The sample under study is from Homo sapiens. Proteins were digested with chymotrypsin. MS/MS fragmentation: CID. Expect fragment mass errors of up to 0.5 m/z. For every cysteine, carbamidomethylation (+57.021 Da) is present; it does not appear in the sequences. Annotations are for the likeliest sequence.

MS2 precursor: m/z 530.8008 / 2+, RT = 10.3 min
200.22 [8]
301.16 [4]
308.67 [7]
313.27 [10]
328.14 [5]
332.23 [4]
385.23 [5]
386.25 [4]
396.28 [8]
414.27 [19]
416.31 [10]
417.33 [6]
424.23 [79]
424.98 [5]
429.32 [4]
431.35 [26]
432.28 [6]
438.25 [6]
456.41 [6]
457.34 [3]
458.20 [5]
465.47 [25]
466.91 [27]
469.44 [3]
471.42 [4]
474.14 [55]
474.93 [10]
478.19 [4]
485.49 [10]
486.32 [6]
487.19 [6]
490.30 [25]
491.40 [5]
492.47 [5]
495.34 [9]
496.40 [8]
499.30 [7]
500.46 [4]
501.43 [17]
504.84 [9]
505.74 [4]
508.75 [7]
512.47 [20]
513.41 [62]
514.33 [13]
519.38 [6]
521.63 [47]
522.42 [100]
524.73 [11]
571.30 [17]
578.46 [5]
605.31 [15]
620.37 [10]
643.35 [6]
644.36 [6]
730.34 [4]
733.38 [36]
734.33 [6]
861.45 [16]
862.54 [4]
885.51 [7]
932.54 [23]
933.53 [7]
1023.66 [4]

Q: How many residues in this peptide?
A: Residue count: 9.

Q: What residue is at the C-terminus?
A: The residue is leucine or isoleucine (L/I).

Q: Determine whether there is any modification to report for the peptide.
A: No.

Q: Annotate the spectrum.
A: y4 = 490.30, y5 = 605.31, y6 = 733.38, y7 = 861.45, y7 2+ = 431.35, y8 = 932.54, y8 2+ = 466.91, b2 = 200.22, b3 = 328.14, b5 = 571.30, b8 2+ = 465.47, b4-H2O = 438.25, precursor-H2O 2+ = 521.63, y4 M+1 = 491.40, y6 M+1 = 734.33, y7 M+1 = 862.54, y8 M+1 = 933.53

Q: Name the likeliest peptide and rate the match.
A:
* KAKQDMARL, near certain